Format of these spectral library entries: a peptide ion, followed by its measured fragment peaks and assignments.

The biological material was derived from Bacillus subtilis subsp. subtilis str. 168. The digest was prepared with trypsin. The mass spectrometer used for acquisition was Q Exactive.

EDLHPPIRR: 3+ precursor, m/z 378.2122
102.055 8 a1+
110.072 100 imm H
112.087 3 imm R-NH3
116.071 1
120.081 3
126.055 1
129.066 1
129.102 8
130.086 2
130.097 1
136.076 4
138.066 1
138.091 4
147.113 3
155.081 2
157.108 2 y1-H2O+
158.093 4 y1-NH3+
166.061 7
175.119 32 y1+
178.133 2
181.061 7
183.150 1
199.072 5
200.141 1
201.124 3
210.273 6
217.083 2 a2+
223.156 7 internal LH-CO
227.066 3 b2-H2O+
234.123 5
235.119 5 internal HP
245.077 3 b2+
249.099 2
251.151 10 internal LH
261.158 1
262.669 1 y4-NH3++
264.004 3
301.184 1
325.224 1
348.165 2
366.176 1 internal DLH
367.244 2 internal PIR
385.255 2
388.238 4 y6++
422.275 2
424.222 1
427.281 1 y3-NH3+
431.204 2
444.305 2 y3+
444.777 1 y7++
449.214 14
464.297 9 internal PPIR
477.213 4 b4-H2O+
481.323 2
482.310 8
502.294 1 y8++
524.332 8 y4-NH3+
541.356 36 y4+
578.377 2
620.396 1
621.386 13 y5-NH3+
638.409 77 y5+
How sure: high

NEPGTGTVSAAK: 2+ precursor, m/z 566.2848
102.055 23 imm E
102.587 1
110.071 13
115.087 2
116.522 1
127.087 5 internal PG-CO
129.066 5
129.102 24 y1-H2O+
130.086 6 y1-NH3+
143.118 4
147.113 16 y1+
153.066 2
155.082 19 internal PG
157.061 11
159.077 3 internal GT
162.488 1
171.077 10
171.113 5
175.119 4
177.359 2
178.049 5
181.062 11
185.056 11
192.069 29
198.087 5
199.071 27
211.476 9
216.098 60 a2+
218.151 5 y2+
224.042 2
226.082 24 b2-H2O+
228.135 1
242.149 3
244.093 26 b2+
256.129 7 internal PGT
258.144 3 internal GTV
263.140 2
276.157 3
289.188 3 y3+
291.134 2
341.143 2 b3+
376.218 9 y4+
396.188 5
475.289 5 y5+
495.255 3
513.264 2 internal PGTGTV
576.333 3 y6+
582.293 2
615.351 2 y7-H2O+
632.320 1
633.357 17 y7+
671.335 3
714.380 1
724.357 2
734.407 14 y8+
760.377 3
774.411 2 y9-NH3+
791.425 31 y9+
870.468 17 y10-H2O+
888.479 100 y10+
1027.480 3
How sure: high

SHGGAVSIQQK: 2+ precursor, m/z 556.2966
101.071 9 imm Q
110.071 20 imm H
120.081 8
129.067 6 internal GA
129.103 48 y1-H2O+
130.087 9 y1-NH3+
147.113 27 y1+
176.697 6
195.089 8 internal HG
197.103 9 a2+
207.088 7 b2-H2O+
208.071 22
209.103 20
210.094 65
225.098 100 b2+
258.144 15 y2-NH3+
280.140 7
282.119 12 b3+
305.023 7
354.041 6
368.193 9
386.206 11 y3-NH3+
458.944 6
509.251 6 b6+
516.310 7 y4+
676.226 7
797.387 7
837.429 8 b9+
887.497 35 y9+
930.816 7
How sure: high

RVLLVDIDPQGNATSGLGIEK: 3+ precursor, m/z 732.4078
101.071 4 imm Q
102.055 3 imm E
110.071 8
115.087 16
120.081 4 b2-NH3++
129.102 7 y1-H2O+
130.086 3 y1-NH3+
136.048 2
136.076 3
143.117 6
147.113 12 y1+
158.278 2
169.134 6
175.119 4
185.092 2
201.124 7 internal DI-CO
211.631 14
226.119 27 internal PQ
229.118 8 internal DI
230.116 4
232.140 7
258.146 6 y2-H2O+
276.155 8 y2+
282.983 2
283.140 7 internal PQG
304.883 3
341.147 2 internal DPQ
344.144 3 internal DID
369.261 2 b3+
380.156 3
397.187 4
427.104 3
446.259 9 y4+
468.223 5 internal PQGNA
482.344 10 b4+
506.281 2
553.418 5 a5+
581.414 17 b5+
627.819 3 y13-NH3++
696.441 44 b6+
703.397 12 y7+
777.111 2
804.447 21 y8+
809.526 8 b7+
875.483 12 y9+
924.551 100 b8+
962.495 2
989.508 3
1046.551 27 y11+
1157.584 5 y12-NH3+
1271.657 17 y13+
2196.142 30
How sure: high

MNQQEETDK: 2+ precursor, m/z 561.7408
101.071 19 imm Q
102.055 6 imm E
104.053 100 imm M
117.037 4
125.071 4
129.066 10
129.102 52 y1-H2O+
130.086 28 y1-NH3+
132.077 10
138.092 4
146.093 5
147.113 57 y1+
173.075 4
175.119 10
181.061 5
195.076 4
201.069 27
201.123 4
211.902 9
213.087 8 internal ET-H2O
218.095 5 a2+
218.150 15
226.082 7
229.064 26 b2-NH3+
231.098 7 internal ET
240.098 19
241.081 5 internal EE-H2O
243.109 9 internal NQ
246.091 27 b2+
259.092 6 internal EE
262.140 21 y2+
263.116 6
302.135 3 y5-H2O++
326.171 7
331.233 7
347.193 4
354.136 4
357.122 10 b3-NH3+
363.187 30 y3+
369.140 5
371.166 4 internal NQQ
374.150 6 b3+
375.224 4
415.213 5
474.219 11 y4-H2O+
478.703 6
492.231 20 y4+
543.312 9
603.257 10 y5-H2O+
621.273 33 y5+
713.280 6
731.312 8
732.306 17 y6-NH3+
749.330 17 y6+
842.348 3
843.331 3 b7-H2O+
859.374 6 y7-H2O+
860.370 25 y7-NH3+
877.387 14 y7+
887.377 7
957.379 6
974.398 10 y8-NH3+
991.438 21 y8+
1002.402 8
How sure: high